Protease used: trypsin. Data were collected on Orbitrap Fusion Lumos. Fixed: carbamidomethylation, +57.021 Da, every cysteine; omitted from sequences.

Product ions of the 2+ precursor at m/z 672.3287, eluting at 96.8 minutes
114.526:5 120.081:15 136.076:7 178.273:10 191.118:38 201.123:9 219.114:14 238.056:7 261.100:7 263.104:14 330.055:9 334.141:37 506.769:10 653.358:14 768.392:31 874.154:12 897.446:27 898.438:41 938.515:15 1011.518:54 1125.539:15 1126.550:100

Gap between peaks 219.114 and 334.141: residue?
The gap is 115.027, which matches aspartate (D), residue mass 115.027.

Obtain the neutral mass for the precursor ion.
1342.643 Da, obtained as 2 × (m/z − 1.00728).

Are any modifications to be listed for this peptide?
No modification to report.

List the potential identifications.
AFDLEDYITTR (0.99)

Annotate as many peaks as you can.
653.358: y5, 768.392: y6, 897.446: y7, 1125.539: y9, 219.114: b2, 334.141: b3, 191.118: a2, 263.104: internal FD, 120.081: immonium F, 136.076: immonium Y

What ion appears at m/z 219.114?
That peak, m/z 219.114, is b2: the first 2 residues (AF), charge 1+.

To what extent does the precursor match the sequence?
The m/z should be 672.3275 in theory, so the error is +1.7 ppm.

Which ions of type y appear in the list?
y5, y6, y7 and y9.

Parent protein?
Teichoic acid biosynthesis protein (QU38_14535, A0AA40JJX8), residues 493 to 503; it is shared, with other genes numbering 24.